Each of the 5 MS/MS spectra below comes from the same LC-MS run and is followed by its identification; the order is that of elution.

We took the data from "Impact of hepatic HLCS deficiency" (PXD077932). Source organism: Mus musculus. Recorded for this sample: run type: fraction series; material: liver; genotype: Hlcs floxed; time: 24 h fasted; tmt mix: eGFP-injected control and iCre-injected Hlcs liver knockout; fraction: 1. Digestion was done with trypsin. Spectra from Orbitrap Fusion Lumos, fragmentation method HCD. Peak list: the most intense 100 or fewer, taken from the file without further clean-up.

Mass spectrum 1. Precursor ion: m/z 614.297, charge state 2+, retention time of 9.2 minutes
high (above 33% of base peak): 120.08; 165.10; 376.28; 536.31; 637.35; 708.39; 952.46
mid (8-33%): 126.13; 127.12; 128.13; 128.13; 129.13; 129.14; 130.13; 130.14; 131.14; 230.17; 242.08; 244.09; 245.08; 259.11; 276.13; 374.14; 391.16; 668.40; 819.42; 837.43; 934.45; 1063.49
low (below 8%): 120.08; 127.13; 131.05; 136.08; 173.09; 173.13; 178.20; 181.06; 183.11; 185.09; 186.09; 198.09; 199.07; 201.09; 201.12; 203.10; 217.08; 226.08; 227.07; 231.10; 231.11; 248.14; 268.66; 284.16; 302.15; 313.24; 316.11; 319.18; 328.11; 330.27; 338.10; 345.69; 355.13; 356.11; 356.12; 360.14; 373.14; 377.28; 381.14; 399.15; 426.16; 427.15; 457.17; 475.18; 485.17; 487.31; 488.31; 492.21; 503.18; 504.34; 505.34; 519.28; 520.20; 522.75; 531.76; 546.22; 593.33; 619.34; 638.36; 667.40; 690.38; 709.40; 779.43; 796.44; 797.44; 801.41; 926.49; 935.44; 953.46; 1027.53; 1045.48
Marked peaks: 120.08 is Imm-F | 637.35 is y(3) | 952.46 is y(6) | 536.31 is y(2) | 708.39 is y(4) | 376.28 is y(1) | 837.43 is y(5) | 230.17 is cleaved tag | 276.13 is b(2) | 126.13 is tag reporter | 391.16 is b(3) | 259.11 is b(2)-NH3 | 129.14 is tag reporter | 130.14 is tag reporter | 819.42 is y(5)-H2O | 128.13 is tag reporter | 127.12 is tag reporter | 244.09 is int. QD | 128.13 is tag reporter | 1063.49 is y(7)-NH3 | 130.13 is tag reporter | 131.14 is tag reporter | 129.13 is tag reporter | 245.08 is int. DE | 934.45 is y(6)-H2O | 374.14 is b(3)-NH3 | 127.13 is tag reporter | 227.07 is int. DE-H2O | 690.38 is y(4)-H2O | 316.11 is int. DEA | 531.76 is y(7)-H2O^2 | 373.14 is int. QDE | 377.28 is y(1) isotope | 619.34 is y(3)-H2O | 355.13 is int. QDE-H2O | 201.09 is int. EA | 217.08 is int. DE-CO | 953.46 is y(6) isotope | 520.20 is b(4) | 248.14 is a(2) | 345.69 is y(4)-H2O^2 | 503.18 is b(4)-NH3 | 638.36 is y(3) isotope | 709.40 is y(4) isotope | 935.44 is y(6)-NH3 | 519.28 is y(2)-NH3 | 492.21 is a(4) | 173.09 is int. AT
Peptide call: FQDEATC(+57.02)K(+229.16)
How sure: 0.99
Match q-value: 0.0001 | Measured neutral mass: 1226.579 Da

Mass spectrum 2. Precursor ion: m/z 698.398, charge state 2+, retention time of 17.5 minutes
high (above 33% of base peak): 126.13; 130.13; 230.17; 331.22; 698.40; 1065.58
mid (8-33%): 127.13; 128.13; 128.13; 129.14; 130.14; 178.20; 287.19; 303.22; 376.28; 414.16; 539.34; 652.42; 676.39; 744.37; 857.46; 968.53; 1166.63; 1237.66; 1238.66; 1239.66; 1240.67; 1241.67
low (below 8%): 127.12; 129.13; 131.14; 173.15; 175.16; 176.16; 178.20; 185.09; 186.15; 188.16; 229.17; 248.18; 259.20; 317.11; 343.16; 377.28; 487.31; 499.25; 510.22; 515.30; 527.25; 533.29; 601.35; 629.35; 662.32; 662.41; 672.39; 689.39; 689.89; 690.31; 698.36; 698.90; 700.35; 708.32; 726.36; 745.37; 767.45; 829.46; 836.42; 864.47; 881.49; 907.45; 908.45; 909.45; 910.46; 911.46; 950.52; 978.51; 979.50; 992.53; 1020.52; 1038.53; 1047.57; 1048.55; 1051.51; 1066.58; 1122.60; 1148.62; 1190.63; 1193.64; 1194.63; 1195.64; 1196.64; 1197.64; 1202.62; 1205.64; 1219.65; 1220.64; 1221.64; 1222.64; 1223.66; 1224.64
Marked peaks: 698.40 is precursor^2 | 1065.58 is y(7) | 230.17 is cleaved tag | 331.22 is b(1) | 130.13 is tag reporter | 126.13 is tag reporter | 128.13 is tag reporter | 129.14 is tag reporter | 127.13 is tag reporter | 652.42 is y(3) | 130.14 is tag reporter | 744.37 is b(5) | 303.22 is a(1) | 376.28 is y(1) | 128.13 is tag reporter | 539.34 is y(2) | 968.53 is y(6) | 414.16 is int. PSND | 857.46 is b(6) | 689.39 is precursor-H2O^2 | 881.49 is y(5) | 767.45 is y(4) | 1020.52 is b(7) | 131.14 is tag reporter | 1066.58 is y(7) isotope | 129.13 is tag reporter | 698.90 is precursor^2 isotope | 992.53 is a(7) | 127.12 is tag reporter | 1047.57 is y(7)-H2O | 1048.55 is y(7)-NH3 | 527.25 is int. PSNDL | 629.35 is b(4) | 690.31 is int. PSNDLY | 533.29 is y(7)^2 | 515.30 is b(3) | 601.35 is a(4) | 317.11 is int. SND | 185.09 is int. PS | 864.47 is y(5)-NH3 | 377.28 is y(1) isotope | 950.52 is y(6)-H2O | 726.36 is b(5)-H2O | 745.37 is b(5) isotope | 343.16 is int. NDL | 487.31 is a(3) | 829.46 is a(6)
Peptide call: (+229.16)-TPSNDLYK(+229.16)
How sure: 0.99
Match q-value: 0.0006 | Measured neutral mass: 1394.781 Da

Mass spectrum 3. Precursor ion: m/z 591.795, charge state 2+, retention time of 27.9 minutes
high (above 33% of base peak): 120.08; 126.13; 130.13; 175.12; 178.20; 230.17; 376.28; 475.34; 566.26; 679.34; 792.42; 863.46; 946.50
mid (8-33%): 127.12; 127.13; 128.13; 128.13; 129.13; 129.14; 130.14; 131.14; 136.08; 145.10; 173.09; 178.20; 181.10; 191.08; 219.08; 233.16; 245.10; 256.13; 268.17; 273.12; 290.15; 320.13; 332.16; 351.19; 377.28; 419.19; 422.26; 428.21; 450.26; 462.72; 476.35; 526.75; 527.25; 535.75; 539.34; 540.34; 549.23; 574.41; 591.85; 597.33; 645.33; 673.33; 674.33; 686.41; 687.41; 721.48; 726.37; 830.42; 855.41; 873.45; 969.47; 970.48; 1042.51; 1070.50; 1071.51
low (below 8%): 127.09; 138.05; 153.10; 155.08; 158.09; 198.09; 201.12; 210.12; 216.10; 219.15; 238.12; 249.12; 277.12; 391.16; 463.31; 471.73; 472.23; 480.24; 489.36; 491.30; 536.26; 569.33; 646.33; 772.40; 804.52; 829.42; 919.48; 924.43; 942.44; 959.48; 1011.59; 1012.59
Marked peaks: 679.34 is y(5) | 863.46 is y(7) | 120.08 is Imm-F | 792.42 is y(6) | 175.12 is y(1) | 566.26 is y(4) | 946.50 is y(8)-CH4SO | 126.13 is tag reporter | 130.13 is tag reporter | 130.14 is tag reporter | 145.10 is a(2) | 129.14 is tag reporter | 128.13 is tag reporter | 131.14 is tag reporter | 290.15 is y(2) | 127.13 is tag reporter | 128.13 is tag reporter | 127.12 is tag reporter | 320.13 is b(3) | 129.13 is tag reporter | 173.09 is b(2) | 332.16 is int. M(+15.99)AL | 419.19 is y(3) | 256.13 is b(3)-CH4SO | 273.12 is y(2)-NH3 | 549.23 is y(4)-NH3 | 391.16 is b(4) | 158.09 is y(1)-NH3 | 155.08 is b(2)-H2O
Peptide call: TAM(+15.99)ALLFEDR
How sure: 0.99
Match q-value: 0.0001 | Measured neutral mass: 1181.575 Da

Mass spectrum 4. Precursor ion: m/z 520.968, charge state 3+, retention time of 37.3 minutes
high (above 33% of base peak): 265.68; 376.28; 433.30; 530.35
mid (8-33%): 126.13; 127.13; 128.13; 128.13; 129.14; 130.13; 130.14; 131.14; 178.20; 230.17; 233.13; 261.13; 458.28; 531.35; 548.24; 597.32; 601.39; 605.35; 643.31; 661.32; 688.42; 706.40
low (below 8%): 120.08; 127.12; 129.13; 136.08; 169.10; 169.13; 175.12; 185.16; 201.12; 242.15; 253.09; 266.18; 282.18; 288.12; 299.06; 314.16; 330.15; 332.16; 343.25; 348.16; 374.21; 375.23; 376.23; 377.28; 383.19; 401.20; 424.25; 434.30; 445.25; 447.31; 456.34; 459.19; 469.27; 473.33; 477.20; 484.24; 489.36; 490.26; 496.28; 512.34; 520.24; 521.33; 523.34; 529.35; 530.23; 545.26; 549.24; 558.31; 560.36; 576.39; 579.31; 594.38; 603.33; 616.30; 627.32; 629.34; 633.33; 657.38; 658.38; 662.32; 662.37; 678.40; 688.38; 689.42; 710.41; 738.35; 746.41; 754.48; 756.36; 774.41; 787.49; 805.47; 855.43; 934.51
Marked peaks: 530.35 is y(3) | 433.30 is y(2) | 265.68 is y(3)^2 | 376.28 is y(1) | 661.32 is b(6) | 230.17 is cleaved tag | 548.24 is b(5) | 129.14 is tag reporter | 688.42 is y(5) | 126.13 is tag reporter | 531.35 is y(3) isotope | 597.32 is b(6)-CH4SO | 233.13 is a(2) | 128.13 is tag reporter | 131.14 is tag reporter | 643.31 is b(6)-H2O | 130.13 is tag reporter | 261.13 is b(2) | 128.13 is tag reporter | 130.14 is tag reporter | 127.13 is tag reporter | 601.39 is y(4) | 530.23 is b(5)-H2O | 633.33 is a(6) | 774.41 is b(7) | 288.12 is int. SEA | 127.12 is tag reporter | 129.13 is tag reporter | 169.10 is int. AP | 434.30 is y(2) isotope | 710.41 is b(7)-CH4SO | 377.28 is y(1) isotope | 401.20 is int. LSEA | 662.32 is b(6) isotope | 484.24 is b(5)-CH4SO | 520.24 is a(5) | 330.15 is b(3)-H2O | 266.18 is y(3)^2 isotope | 477.20 is b(4) | 348.16 is b(3) | 201.12 is int. LS | 689.42 is y(5) isotope | 459.19 is b(4)-H2O | 746.41 is a(7) | 512.34 is y(3)-H2O | 787.49 is y(6) | 549.24 is b(5) isotope
Peptide call: M(+15.99)LSEALLVSAPGK(+229.16)
How sure: 0.99
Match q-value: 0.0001 | Measured neutral mass: 1559.882 Da

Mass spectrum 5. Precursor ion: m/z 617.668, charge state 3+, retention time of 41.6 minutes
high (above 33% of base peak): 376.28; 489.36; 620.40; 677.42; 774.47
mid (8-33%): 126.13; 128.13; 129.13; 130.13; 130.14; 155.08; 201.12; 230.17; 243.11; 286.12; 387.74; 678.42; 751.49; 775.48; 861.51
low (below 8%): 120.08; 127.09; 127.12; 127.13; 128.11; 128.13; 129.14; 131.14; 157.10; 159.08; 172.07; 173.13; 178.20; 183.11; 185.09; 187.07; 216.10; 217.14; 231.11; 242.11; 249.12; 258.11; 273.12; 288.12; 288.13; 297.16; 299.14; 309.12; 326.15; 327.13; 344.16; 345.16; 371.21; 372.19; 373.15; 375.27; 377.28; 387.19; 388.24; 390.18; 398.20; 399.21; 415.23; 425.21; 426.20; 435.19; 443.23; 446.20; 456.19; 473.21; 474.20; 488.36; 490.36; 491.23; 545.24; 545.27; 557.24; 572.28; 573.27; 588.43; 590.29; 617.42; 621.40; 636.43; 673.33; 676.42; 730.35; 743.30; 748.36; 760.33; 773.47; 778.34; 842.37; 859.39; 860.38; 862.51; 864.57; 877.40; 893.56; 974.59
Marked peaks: 376.28 is y(1) | 677.42 is y(4) | 489.36 is y(2) | 774.47 is y(5) | 620.40 is y(3) | 155.08 is int. PG | 387.74 is y(5)^2 | 861.51 is y(6) | 230.17 is cleaved tag | 126.13 is tag reporter | 286.12 is int. PGM | 678.42 is y(4) isotope | 775.48 is y(5) isotope | 130.14 is tag reporter | 128.13 is tag reporter | 130.13 is tag reporter | 129.13 is tag reporter | 243.11 is int. NGA | 201.12 is b(2) | 120.08 is Imm-F | 242.11 is int. SPG | 490.36 is y(2) isotope | 129.14 is tag reporter | 173.13 is a(2) | 127.13 is tag reporter | 127.12 is tag reporter | 131.14 is tag reporter | 877.40 is b(9) | 288.12 is int. TGE | 377.28 is y(1) isotope | 128.13 is tag reporter | 859.39 is b(9)-H2O | 187.07 is int. GE | 273.12 is int. TNG | 344.16 is int. TNGA | 127.09 is int. PG-CO | 157.10 is int. SP-CO | 172.07 is int. NG | 297.16 is b(3)-H2O | 249.12 is int. FT | 443.23 is b(5) | 621.40 is y(3) isotope | 860.38 is b(9)-NH3 | 435.19 is int. FTGE | 159.08 is int. TG | 388.24 is y(5)^2 isotope | 862.51 is y(6) isotope | 185.09 is int. SP | 974.59 is y(7) | 730.35 is b(8)-H2O | 399.21 is int. PGMI | 373.15 is int. SPGM | 573.27 is b(6)-NH3 | 372.19 is b(4) | 216.10 is int. TN | 345.16 is int. TNGA isotope | 748.36 is b(8) | 415.23 is a(5) | 183.11 is b(2)-H2O | 387.19 is int. GEIS | 425.21 is b(5)-H2O | 231.11 is int. FT-H2O | 572.28 is b(6)-H2O | 390.18 is int. NGAF | 426.20 is b(5)-NH3 | 590.29 is b(6) | 673.33 is b(7)-H2O
Peptide call: VTNGAFTGEISPGMIK(+229.16)
How sure: 0.99
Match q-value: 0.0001 | Measured neutral mass: 1849.982 Da